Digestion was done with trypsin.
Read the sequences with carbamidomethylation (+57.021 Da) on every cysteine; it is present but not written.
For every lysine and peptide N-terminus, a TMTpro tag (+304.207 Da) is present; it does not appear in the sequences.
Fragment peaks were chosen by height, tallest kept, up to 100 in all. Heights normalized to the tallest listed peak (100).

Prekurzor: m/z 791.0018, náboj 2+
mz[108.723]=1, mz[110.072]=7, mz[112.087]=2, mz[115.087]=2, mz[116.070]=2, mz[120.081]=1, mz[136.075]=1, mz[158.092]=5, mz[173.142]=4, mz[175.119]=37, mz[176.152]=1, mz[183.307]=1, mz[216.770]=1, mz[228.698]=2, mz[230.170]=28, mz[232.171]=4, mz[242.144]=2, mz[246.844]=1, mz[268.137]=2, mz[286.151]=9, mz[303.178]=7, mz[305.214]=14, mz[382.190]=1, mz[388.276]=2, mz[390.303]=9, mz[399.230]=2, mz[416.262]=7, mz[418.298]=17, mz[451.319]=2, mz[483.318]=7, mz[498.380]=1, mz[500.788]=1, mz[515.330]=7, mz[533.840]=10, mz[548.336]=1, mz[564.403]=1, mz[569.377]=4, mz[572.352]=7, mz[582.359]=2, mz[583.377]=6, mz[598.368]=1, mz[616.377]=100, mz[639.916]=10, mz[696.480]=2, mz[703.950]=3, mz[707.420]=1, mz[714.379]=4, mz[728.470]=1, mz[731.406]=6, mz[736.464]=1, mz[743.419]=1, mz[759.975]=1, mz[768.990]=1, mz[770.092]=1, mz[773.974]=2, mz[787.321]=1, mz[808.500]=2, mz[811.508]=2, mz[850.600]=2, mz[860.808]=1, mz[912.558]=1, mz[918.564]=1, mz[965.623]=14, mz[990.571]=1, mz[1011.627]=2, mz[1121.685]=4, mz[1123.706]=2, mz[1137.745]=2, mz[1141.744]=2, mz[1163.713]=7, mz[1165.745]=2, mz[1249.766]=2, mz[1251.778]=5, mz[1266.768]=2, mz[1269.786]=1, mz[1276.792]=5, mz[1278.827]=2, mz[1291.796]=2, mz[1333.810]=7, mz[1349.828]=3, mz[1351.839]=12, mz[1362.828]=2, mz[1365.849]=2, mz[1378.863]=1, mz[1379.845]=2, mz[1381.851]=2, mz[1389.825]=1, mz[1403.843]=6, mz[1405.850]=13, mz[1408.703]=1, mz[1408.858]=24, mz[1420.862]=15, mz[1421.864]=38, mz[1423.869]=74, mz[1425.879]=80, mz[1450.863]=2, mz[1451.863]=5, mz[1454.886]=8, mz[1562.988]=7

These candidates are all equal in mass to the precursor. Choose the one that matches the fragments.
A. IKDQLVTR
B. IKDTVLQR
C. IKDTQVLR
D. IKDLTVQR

Chosen: B (IKDTVLQR). b and y ion matches: 9 for A, 17 for B, 11 for C and 12 for D.

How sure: 0.99
Peak assignments: 616.38 y5 | 175.12 y1 | 418.30 b1 | 965.62 b3 | 305.21 tag ion | 639.92 b6^2+ | 533.84 b4^2+ | 390.30 a1 | 286.15 y2-NH3 | 1163.71 y7 | 303.18 y2 | 416.26 y3 | 515.33 y4 | 731.41 y6 | 583.38 b5^2+ | 158.09 y1-NH3 | 714.38 y6-NH3 | 703.95 b7^2+ | 850.60 b2 | 1165.75 b5 | 112.09 immonium R-NH3 | 1278.83 b6 | 582.36 y7^2+ | 1137.75 a5 | 598.37 y5-H2O